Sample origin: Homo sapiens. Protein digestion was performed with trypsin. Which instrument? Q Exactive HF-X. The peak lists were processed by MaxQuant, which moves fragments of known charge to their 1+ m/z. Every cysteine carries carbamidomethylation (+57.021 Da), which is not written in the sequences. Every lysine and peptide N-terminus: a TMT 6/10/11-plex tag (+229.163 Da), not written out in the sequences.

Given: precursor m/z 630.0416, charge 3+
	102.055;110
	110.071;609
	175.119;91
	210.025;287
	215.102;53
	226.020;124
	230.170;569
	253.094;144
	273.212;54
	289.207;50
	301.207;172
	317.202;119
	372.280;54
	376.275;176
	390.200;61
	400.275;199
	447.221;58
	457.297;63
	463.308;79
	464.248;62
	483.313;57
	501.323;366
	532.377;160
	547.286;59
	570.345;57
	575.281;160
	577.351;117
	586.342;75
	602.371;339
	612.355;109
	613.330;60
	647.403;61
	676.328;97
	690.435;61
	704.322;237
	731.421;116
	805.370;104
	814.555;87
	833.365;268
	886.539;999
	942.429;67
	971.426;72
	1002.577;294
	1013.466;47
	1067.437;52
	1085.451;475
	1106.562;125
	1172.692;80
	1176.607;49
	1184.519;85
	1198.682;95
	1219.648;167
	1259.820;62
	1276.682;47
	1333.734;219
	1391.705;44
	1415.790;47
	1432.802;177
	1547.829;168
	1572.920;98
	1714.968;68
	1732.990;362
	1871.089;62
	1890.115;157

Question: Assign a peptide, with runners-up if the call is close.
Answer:
#1 SPKDPSQLNSK (99%)

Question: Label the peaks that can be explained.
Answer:
- tag ion, 230.170
- a1, 289.207
- b1, 317.202
- y1, 376.275
- y2, 463.308
- internal PKD, 570.345
- y3, 577.351
- y4, 690.435
- b4, 886.539
- y7, 1002.577
- b7, 1198.682

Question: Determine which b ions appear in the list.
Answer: b1, b4 and b7.

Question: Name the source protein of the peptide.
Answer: THUMP domain-containing protein 1 (THUMPD1, Q9NXG2), residues 270 to 280.

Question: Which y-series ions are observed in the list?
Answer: y1, y2, y3, y4 and y7.

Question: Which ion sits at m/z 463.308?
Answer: m/z 463.308 is due to y2, that is, the last 2 residues (SK), charge 1+.